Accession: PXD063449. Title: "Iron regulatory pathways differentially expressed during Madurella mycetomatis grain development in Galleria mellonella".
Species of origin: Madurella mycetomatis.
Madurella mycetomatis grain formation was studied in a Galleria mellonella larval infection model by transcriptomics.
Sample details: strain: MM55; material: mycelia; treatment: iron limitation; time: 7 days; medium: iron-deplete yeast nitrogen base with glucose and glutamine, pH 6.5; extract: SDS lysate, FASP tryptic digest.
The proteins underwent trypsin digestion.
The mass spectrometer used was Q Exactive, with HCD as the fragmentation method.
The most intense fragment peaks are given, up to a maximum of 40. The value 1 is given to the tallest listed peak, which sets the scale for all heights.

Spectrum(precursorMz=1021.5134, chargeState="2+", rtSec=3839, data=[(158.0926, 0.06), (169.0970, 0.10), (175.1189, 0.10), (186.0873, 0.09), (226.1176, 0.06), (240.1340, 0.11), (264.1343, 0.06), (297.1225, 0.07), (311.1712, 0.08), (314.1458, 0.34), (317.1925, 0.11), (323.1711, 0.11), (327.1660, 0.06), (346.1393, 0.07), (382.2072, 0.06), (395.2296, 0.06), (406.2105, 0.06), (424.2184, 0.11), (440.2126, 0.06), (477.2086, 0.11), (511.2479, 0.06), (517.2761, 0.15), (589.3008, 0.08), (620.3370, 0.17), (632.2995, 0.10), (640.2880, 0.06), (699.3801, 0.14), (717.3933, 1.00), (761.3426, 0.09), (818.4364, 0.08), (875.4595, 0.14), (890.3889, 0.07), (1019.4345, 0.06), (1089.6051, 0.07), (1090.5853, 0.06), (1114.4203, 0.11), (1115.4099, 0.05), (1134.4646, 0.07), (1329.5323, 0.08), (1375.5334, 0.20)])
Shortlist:
* NAQYFSEITIGTPPQTFK (0.99)
Modifications: none | Elemental formula: C94H140N22O29 | Precursor error: -1.7 ppm | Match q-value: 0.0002 | Neutral mass: 2041.012 Da
Annotation: 158.09 -> a2 | 186.09 -> b2 | 226.12 -> int PQ | 297.12 -> b3-NH3 | 314.15 -> b3 | 323.17 -> int PPQ | 327.17 -> int PQT | 395.23 -> y3 | 424.22 -> int TPPQ | 477.21 -> b4 | 620.34 -> y5 | 699.38 -> y6-H2O | 717.39 -> y6 | 818.44 -> y7 | 875.46 -> y8 | 1089.61 -> y10